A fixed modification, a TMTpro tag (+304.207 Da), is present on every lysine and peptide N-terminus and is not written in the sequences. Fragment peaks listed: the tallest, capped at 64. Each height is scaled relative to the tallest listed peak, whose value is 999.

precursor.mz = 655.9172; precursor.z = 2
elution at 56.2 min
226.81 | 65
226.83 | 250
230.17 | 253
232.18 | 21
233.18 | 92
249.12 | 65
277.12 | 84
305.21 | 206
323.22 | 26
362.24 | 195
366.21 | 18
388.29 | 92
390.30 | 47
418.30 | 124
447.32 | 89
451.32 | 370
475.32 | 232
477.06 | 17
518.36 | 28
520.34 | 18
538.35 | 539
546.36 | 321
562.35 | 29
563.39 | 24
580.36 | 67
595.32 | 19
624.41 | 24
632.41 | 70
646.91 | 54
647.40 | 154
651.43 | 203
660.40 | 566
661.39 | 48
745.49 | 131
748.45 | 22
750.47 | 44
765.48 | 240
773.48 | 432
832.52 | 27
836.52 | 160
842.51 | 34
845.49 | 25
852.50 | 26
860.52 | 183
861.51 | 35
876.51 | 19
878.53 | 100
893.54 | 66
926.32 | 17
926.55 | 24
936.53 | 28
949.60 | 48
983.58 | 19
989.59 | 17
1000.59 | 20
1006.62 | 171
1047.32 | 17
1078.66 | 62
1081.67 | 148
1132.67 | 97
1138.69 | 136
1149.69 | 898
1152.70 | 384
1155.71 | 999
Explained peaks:
m/z 451.32: y1 +K
m/z 538.35: y2 +S
m/z 651.43: y3 +I
m/z 765.48: y4 +N
m/z 836.52: y5 +A
m/z 949.60: y6 +L
m/z 362.24: b1 +G
m/z 475.32: b2 +L
m/z 546.36: b3 +A
m/z 660.40: b4 +N
m/z 773.48: b5 +I
m/z 860.52: b6 +S
m/z 520.34: y2-H2O
m/z 748.45: y4-NH3
m/z 842.51: b6-H2O
m/z 447.32: a2
m/z 518.36: a3
m/z 632.41: a4
m/z 745.49: a5
m/z 832.52: a6
m/z 646.91: p-H2O²⁺
m/z 647.40: p-NH3²⁺
m/z 305.21: cleaved tag
Suggested sequence: GLANISK, 99%
Theoretical neutral mass: 1309.8215 Da | Backbone bonds with an ion: 6 of 6 | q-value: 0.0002 | Source protein: Ribosomal RNA small subunit methyltransferase G 3 (rsmG3, Q6MGL7) | Order not fixed by the main ion series: none

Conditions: Sampled organism(s): Bdellovibrio bacteriovorus HD100. Conditions of this sample: strain: HD100 and K-12 MG1655; material: cell pellet; genotype: wild type; medium: Ca/HEPES buffer. Digested with trypsin. For these measurements the instrument was Orbitrap Fusion Lumos.